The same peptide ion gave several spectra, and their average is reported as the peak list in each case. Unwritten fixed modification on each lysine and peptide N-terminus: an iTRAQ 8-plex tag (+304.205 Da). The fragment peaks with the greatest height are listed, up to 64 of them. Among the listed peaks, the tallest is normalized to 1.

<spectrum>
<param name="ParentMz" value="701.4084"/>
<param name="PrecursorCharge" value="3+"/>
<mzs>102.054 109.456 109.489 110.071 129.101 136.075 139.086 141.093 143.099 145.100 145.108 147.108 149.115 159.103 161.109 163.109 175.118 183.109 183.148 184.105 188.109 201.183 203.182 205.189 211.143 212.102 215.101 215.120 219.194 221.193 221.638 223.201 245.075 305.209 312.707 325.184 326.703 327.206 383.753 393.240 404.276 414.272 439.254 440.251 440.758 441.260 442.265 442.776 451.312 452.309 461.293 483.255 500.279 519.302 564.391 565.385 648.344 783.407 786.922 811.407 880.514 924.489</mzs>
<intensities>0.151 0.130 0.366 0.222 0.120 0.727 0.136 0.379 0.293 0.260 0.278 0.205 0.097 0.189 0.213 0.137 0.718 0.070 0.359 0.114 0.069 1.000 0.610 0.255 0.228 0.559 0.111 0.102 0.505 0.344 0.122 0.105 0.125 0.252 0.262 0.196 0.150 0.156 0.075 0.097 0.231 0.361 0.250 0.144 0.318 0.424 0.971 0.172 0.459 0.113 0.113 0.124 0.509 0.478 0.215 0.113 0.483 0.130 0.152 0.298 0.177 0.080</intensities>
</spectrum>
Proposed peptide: VDEYIVFKPLDR
Conf.: 99%
Alternative assignments: none in contention
PTMs: only the fixed ones | Elemental formula: C84[13C]14H156N22[15N]2O26 | Calculated monoisotopic mass: 2101.2033 Da | Share of listed intensity explained: 25% | Cleavages seen: 7 of 11 | Taxon: Arabidopsis thaliana | Order not shown by the fragments: V6-K8, P9-D11
Fragment assignments:
  175.118 y1
  500.279 y4
  404.276 b1
  519.302 b2
  648.344 b3
  811.407 b4
  924.489 b5
  483.255 y4-NH3
  783.407 a4
  102.054 imm. E
  136.075 imm. Y
  305.209 tag ion

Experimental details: Organism: Arabidopsis thaliana. Fragmentation method: HCD.